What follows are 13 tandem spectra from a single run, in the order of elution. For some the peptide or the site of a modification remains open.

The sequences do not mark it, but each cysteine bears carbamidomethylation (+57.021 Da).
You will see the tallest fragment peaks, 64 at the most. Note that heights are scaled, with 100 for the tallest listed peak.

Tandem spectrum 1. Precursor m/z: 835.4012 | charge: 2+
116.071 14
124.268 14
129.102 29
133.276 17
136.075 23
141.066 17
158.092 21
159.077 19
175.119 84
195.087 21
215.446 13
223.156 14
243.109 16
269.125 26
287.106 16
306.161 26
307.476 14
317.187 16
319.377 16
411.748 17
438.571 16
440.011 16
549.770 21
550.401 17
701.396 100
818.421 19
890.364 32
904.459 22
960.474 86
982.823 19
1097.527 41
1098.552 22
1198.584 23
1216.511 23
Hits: {"GTQNATHGSDSPISAAR": "strong, 90%"}
Molecular formula: C66H108N24O27
Matched intensity: 51%
Organism: Chlamydomonas reinhardtii
Specificity: one end was not made by the enzyme
Order not shown by the fragments: G1-T2, Q3-A5, G8-D10, S11-A16
Interpreted peaks:
* 141.07 = b(2)-H2O
* 158.09 = y(1)-NH3
* 159.08 = b(2)
* 175.12 = y(1)
* 195.09 = int. HG
* 243.11 = int. QN
* 269.13 = b(3)-H2O
* 701.40 = y(7)
* 960.47 = y(10)
* 1097.53 = y(11)
* 1198.58 = y(12)

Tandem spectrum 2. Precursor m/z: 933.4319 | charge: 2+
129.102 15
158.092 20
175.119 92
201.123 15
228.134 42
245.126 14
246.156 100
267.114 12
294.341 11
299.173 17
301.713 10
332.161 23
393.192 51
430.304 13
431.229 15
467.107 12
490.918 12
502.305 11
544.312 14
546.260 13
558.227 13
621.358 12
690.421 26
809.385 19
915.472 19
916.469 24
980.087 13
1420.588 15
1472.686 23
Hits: {"VQAEPMREDSITDMSR isolated at M+1": "strong, 85%"}
Molecular formula: C74H125N23O29S2
Matched intensity: 43%
Organism: Chlamydomonas reinhardtii
Order not shown by the fragments: V1-Q2, E4-D9, S10-D13, M14-S15
Interpreted peaks:
* 158.09 = y(1)-NH3
* 175.12 = y(1)
* 201.12 = int. SI
* 228.13 = b(2)
* 245.13 = y(2)-NH3
* 299.17 = b(3)
* 393.19 = y(3)
* 809.39 = y(7)
* 1472.69 = b(13)

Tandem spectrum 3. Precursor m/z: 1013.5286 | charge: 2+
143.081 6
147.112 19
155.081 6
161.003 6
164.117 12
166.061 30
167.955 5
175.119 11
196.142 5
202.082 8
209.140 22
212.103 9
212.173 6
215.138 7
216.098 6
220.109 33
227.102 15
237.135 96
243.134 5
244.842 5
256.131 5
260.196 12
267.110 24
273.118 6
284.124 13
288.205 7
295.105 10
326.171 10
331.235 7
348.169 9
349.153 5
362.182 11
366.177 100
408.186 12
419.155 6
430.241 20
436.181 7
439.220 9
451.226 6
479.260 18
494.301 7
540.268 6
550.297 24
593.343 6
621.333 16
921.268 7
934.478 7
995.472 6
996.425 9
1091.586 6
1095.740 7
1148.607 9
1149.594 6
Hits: {"VHELAAQQGPEVASNYALK isolated at M+1": "very strong, 98%"}
Molecular formula: C89H141N25O29
Matched intensity: 65%
Organism: Chlamydomonas reinhardtii
Order not shown by the fragments: V1-H2, P10-N15
Interpreted peaks:
* 143.08 = int. AA
* 147.11 = y(1)
* 155.08 = int. GP
* 202.08 = int. SN
* 209.14 = a(2)
* 215.14 = int. EL-CO
* 227.10 = int. PE
* 237.14 = b(2)
* 243.13 = int. EL
* 260.20 = y(2)
* 267.11 = int. HE
* 273.12 = int. ASN
* 284.12 = int. GPE
* 326.17 = int. PEV
* 331.24 = y(3)
* 348.17 = b(3)-H2O
* 349.15 = int. NYA
* 366.18 = b(3)
* 436.18 = int. ASNY
* 479.26 = b(4)
* 494.30 = y(4)
* 550.30 = b(5)
* 593.34 = a(6)
* 621.33 = b(6)
* 934.48 = b(9)
* 1091.59 = y(10)
* 1148.61 = y(11)

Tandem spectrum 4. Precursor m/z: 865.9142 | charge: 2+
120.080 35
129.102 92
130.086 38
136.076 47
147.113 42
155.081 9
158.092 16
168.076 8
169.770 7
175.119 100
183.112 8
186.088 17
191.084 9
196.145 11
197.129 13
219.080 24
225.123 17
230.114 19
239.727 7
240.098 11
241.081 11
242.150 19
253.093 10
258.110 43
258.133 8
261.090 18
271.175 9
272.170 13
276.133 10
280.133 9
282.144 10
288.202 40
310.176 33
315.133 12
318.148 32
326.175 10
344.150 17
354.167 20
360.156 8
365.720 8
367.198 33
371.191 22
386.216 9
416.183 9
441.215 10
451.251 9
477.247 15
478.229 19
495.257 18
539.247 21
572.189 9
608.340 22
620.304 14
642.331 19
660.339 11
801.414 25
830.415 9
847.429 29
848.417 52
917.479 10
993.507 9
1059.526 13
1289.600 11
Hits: {"QLEADDAAKEEEVQR": "very strong, 99%"}
Molecular formula: C70H115N21O30
Matched intensity: 26%
Organism: Chlamydomonas reinhardtii
Specificity: one end was not made by the enzyme
Order not shown by the fragments: Q1-L2, K9-E10, E11-Q14
Interpreted peaks:
* 158.09 = y(1)-NH3
* 175.12 = y(1)
* 225.12 = b(2)-NH3
* 242.15 = b(2)
* 258.11 = int. DAA
* 271.18 = int. AAK
* 354.17 = b(3)-NH3
* 371.19 = b(3)
* 539.25 = b(5)-H2O
* 642.33 = y(5)-H2O
* 660.34 = y(5)
* 917.48 = y(7)
* 1059.53 = y(9)
* 1289.60 = y(11)

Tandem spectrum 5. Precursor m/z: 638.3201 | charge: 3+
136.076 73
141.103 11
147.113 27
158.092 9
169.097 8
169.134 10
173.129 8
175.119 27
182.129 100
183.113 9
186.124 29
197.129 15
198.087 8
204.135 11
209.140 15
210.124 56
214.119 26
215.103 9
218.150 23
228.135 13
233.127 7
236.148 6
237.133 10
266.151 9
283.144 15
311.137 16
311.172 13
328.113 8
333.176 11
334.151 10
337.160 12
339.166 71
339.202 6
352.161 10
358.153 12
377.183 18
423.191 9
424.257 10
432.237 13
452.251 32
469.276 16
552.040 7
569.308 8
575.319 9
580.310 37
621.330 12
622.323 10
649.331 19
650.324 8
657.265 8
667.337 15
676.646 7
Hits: {"QVE[Dehydrated]LQSLQDTGYHVDAK": "weak, 45%", "QVELQS[Dehydrated]LQDTGYHVDAK": "very weak, 30%", "QVELQSLQD[Dehydrated]TGYHVDAK": "very weak, 5%", "QVELQSLQDT[Dehydrated]GYHVDAK": "very weak, 5%"}
Organism: Chlamydomonas reinhardtii
Interpreted peaks (top candidate):
* 136.08 = immonium Y
* 147.11 = y(1)
* 209.14 = int. HV-CO
* 210.12 = b(2)-H2O
* 215.10 = int. VD
* 218.15 = y(2)
* 228.14 = b(2)
* 237.13 = int. HV
* 311.17 = a(3)
* 333.18 = y(3)
* 339.17 = b(3)
* 352.16 = int. HVD
* 358.15 = int. GYH
* 424.26 = a(4)
* 452.25 = b(4)
* 569.31 = y(5)
* 580.31 = b(5)
* 649.33 = b(6)-H2O
* 650.32 = b(6)-NH3
* 667.34 = b(6)

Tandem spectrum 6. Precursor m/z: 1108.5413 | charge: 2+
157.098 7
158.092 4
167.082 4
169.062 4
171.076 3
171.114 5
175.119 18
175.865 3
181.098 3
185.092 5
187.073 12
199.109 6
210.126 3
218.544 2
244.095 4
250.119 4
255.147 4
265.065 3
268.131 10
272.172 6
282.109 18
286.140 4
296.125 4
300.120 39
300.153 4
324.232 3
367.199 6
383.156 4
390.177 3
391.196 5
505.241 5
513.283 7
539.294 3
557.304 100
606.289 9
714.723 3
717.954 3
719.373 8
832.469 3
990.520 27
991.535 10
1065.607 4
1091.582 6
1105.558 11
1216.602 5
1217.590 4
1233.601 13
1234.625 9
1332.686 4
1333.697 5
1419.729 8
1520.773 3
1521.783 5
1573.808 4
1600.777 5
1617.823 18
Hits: {"EGLPSDPTSVQN[Deamidated]GTILTNSER": "very strong, 99%"}
Molecular formula: C91H150N26O38
Matched intensity: 51%
Order not shown by the fragments: E1-G2, P4-D6, G13-T14, S19-E20
Interpreted peaks:
* 158.09 = y(1)-NH3
* 169.06 = b(2)-H2O
* 175.12 = y(1)
* 187.07 = b(2)
* 268.13 = int. PTS-H2O
* 282.11 = int. PSD-H2O
* 286.14 = int. PTS
* 300.12 = int. PSD
* 300.15 = b(3)
* 391.20 = y(3)
* 505.24 = y(4)
* 606.29 = y(5)
* 719.37 = y(6)
* 832.47 = y(7)
* 990.52 = y(9)
* 1105.56 = y(10)
* 1216.60 = y(11)-NH3
* 1233.60 = y(11)
* 1332.69 = y(12)
* 1333.70 = y(12) isotope
* 1419.73 = y(13)
* 1520.77 = y(14)
* 1521.78 = y(14) isotope
* 1600.78 = y(15)-NH3
* 1617.82 = y(15)

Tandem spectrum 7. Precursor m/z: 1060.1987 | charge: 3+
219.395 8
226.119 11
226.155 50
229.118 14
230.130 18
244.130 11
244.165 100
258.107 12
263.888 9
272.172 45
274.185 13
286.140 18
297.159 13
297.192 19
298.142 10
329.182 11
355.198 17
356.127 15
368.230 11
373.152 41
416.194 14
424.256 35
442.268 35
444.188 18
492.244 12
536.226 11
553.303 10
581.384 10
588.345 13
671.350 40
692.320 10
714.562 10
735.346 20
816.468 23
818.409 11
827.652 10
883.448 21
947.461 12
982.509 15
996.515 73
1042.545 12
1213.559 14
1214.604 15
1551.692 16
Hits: {"WADAVYDKEEVEDPKAALVVSM[Oxidation]AAEPTPK isolated at M+3": "weak, 60%"}
Interpreted peaks:
* 226.16 = y(2)-H2O
* 230.13 = a(2)
* 244.17 = y(2)
* 286.14 = int. DAV
* 297.19 = int. PKA
* 298.14 = int. AEP
* 368.23 = int. PKAA
* 373.15 = b(3)
* 416.19 = a(4)
* 424.26 = y(4)-H2O
* 442.27 = y(4)
* 444.19 = b(4)
* 553.30 = y(5)-H2O
* 947.46 = y(9)

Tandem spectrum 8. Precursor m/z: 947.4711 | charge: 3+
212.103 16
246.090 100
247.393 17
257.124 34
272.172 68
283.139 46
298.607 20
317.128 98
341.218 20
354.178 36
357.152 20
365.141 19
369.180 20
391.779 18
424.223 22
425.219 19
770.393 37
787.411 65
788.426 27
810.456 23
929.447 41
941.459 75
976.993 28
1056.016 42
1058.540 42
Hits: {"MNAALDLSAAPGQAAAAAADVGDGGSTGRPR isolated at M+1": "strong, 90%"}
Molecular formula: C115H191N39O43S
Matched intensity: 71%
Organism: Chlamydomonas reinhardtii
Order not shown by the fragments: M1-N2, A4-L7, S8-A9, P11-D20, V21-D23, G24-R29, P30-R31
Interpreted peaks:
* 246.09 = b(2)
* 257.12 = int. NAA
* 272.17 = y(2)
* 283.14 = int. PGQ
* 317.13 = b(3)
* 354.18 = int. APGQ
* 770.39 = y(8)-NH3
* 787.41 = y(8)
* 941.46 = y(21)²⁺
* 976.99 = y(22)²⁺
* 1056.02 = y(24)²⁺
* 1058.54 = y(11)

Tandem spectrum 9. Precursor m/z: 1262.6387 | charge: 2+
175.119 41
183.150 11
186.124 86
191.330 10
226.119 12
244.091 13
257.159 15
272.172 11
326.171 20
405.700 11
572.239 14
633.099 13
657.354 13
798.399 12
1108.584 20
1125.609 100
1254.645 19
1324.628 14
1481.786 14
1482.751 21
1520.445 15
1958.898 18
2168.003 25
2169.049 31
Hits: {"VAGKPIDMDDINEPPQELVTWR isolated at M+1": "weak, 45%", "VAGKPIDMDDIN[Deamidated]EPPQELVTWR": "very weak, 15%"}
Interpreted peaks (top candidate):
* 175.12 = y(1)
* 257.16 = int. AGK
* 326.17 = int. PID
* 572.24 = int. PIDMD
* 1108.58 = y(9)-NH3
* 1125.61 = y(9)
* 1254.65 = y(10)
* 1481.79 = y(12)
* 2168.00 = y(18)

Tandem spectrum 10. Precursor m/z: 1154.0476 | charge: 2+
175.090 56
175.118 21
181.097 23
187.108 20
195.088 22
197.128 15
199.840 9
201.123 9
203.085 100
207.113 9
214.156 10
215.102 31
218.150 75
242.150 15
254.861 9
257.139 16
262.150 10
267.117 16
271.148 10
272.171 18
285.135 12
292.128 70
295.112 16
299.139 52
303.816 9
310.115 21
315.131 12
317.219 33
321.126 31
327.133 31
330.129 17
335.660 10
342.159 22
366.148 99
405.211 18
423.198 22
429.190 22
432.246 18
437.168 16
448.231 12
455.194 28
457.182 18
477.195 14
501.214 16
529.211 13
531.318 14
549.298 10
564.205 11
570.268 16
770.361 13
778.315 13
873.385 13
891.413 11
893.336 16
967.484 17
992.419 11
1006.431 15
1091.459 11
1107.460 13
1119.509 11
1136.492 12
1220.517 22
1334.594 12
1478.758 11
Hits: {"AMYYQIIDGHFSSFDVDVAK isolated at M+1": "strong, 90%"}
Molecular formula: C106H152N24O32S
Matched intensity: 48%
Order not shown by the fragments: A1-M2, Q5-I6, I7-F11, S12-D15, A19-K20
Interpreted peaks:
* 175.09 = a(2)
* 201.12 = y(2)-NH3
* 203.09 = b(2)
* 218.15 = y(2)
* 310.12 = int. DGH
* 317.22 = y(3)
* 330.13 = int. DVD
* 342.16 = int. GHF
* 366.15 = b(3)
* 405.21 = int. YQI
* 423.20 = int. IDGH
* 429.19 = int. GHFS
* 432.25 = y(4)
* 437.17 = int. SSFD
* 455.19 = int. YYQ
* 457.18 = int. DGHF
* 477.20 = int. FDVD
* 501.21 = a(4)
* 529.21 = b(4)
* 531.32 = y(5)
* 770.36 = b(6)
* 967.48 = y(9)

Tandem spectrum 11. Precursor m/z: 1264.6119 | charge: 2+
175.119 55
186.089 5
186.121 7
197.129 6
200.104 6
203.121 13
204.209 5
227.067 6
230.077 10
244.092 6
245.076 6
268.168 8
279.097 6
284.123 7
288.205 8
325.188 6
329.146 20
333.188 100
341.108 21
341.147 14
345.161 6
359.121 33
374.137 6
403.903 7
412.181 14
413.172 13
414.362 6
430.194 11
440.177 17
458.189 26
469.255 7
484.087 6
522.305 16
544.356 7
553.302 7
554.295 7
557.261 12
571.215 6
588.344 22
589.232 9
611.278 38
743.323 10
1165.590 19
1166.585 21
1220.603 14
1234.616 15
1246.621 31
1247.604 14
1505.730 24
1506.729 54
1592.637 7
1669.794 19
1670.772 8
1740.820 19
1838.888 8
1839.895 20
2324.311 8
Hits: {"EDNVMVVAYPAGDVLVQ[Deamidated]DYDGTR isolated at M+1": "moderate, 75%", "EDNVMVVAYPAGDVLVQDYDGTR isolated at M+2": "very weak, 15%"}
Organism: Chlamydomonas reinhardtii
Interpreted peaks (top candidate):
* 175.12 = y(1)
* 227.07 = b(2)-H2O
* 230.08 = int. DN
* 244.09 = int. AGD
* 245.08 = b(2)
* 279.10 = int. DY
* 329.15 = int. DNV
* 333.19 = y(3)
* 341.11 = b(3)-H2O
* 341.15 = int. PAGD
* 345.16 = int. NVM
* 359.12 = b(3)
* 430.19 = a(4)
* 440.18 = b(4)-H2O
* 458.19 = b(4)
* 553.30 = int. PAGDVL
* 571.22 = b(5)-H2O
* 589.23 = b(5)
* 611.28 = y(5)
* 1166.59 = y(10)
* 1506.73 = y(14)
* 1669.79 = y(15)
* 1740.82 = y(16)
* 1839.90 = y(17)

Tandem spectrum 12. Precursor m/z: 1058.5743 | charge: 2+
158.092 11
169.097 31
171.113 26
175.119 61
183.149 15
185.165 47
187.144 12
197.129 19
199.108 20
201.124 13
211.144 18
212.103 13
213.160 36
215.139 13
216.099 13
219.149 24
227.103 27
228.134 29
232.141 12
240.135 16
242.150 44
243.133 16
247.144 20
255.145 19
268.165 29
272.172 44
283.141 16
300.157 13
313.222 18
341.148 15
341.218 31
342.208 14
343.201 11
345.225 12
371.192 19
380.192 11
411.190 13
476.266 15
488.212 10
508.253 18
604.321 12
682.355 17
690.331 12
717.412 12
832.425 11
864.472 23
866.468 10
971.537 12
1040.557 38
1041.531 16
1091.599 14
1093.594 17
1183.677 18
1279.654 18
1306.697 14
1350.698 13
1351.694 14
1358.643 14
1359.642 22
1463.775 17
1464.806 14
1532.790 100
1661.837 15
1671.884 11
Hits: {"IVAGLEPENTNIFLQMLGR isolated at M+1": "very strong, 99%"}
Molecular formula: C94H155N25O28S
Matched intensity: 42%
Organism: Chlamydomonas reinhardtii
Order not shown by the fragments: I1-V2, A3-G4, P7-E8, N9-T10, N11-I12
Interpreted peaks:
* 158.09 = y(1)-NH3
* 175.12 = y(1)
* 185.17 = a(2)
* 213.16 = b(2)
* 228.13 = int. VAG
* 232.14 = y(2)
* 242.15 = int. AGL
* 300.16 = int. GLE
* 313.22 = a(4)
* 341.15 = int. PEN
* 341.22 = b(4)
* 345.23 = y(3)
* 371.19 = int. AGLE
* 476.27 = y(4)
* 604.32 = y(5)
* 717.41 = y(6)
* 864.47 = y(7)
* 1091.60 = y(9)
* 1306.70 = y(11)
* 1532.79 = y(13)
* 1661.84 = y(14)

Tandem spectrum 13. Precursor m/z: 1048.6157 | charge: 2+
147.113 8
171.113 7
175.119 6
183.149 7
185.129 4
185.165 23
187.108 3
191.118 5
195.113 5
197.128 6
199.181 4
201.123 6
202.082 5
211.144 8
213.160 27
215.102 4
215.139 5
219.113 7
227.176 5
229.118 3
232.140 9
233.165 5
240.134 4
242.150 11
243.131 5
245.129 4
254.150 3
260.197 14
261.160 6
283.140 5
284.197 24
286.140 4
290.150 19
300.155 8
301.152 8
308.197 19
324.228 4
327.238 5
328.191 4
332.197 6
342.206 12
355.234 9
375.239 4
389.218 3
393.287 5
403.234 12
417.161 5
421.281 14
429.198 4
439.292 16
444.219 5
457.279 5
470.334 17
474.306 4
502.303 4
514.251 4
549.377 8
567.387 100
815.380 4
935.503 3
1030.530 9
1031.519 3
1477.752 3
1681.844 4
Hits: {"LVAAFLSDVDVADLVPPILK isolated at M+1": "strong, 90%"}
Molecular formula: C99H163N21O28
Matched intensity: 60%
Organism: Chlamydomonas reinhardtii
Order not shown by the fragments: L1-V2, L6-V15, P17-I18
Interpreted peaks:
* 147.11 = y(1)
* 185.17 = a(2)
* 213.16 = b(2)
* 242.15 = int. VAA
* 260.20 = y(2)
* 284.20 = b(3)
* 286.14 = int. DVA
* 290.15 = int. AAF
* 300.16 = int. ADL
* 308.20 = int. PPI
* 324.23 = int. PIL
* 327.24 = a(4)
* 332.20 = int. AFL
* 355.23 = b(4)
* 389.22 = int. VAAF
* 403.23 = int. AAFL
* 417.16 = int. SDVD
* 421.28 = int. PPIL
* 429.20 = int. DVDV
* 470.33 = y(4)
* 474.31 = a(5)
* 502.30 = b(5)
* 567.39 = y(5)

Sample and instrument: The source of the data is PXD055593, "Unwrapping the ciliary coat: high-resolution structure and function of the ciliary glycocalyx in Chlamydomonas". Source species: Chlamydomonas reinhardtii. The sample: strain: M32; genotype: wild type; material: isolated cilia. Proteins were digested with trypsin. MS/MS on Q Exactive HF, fragmentation by HCD.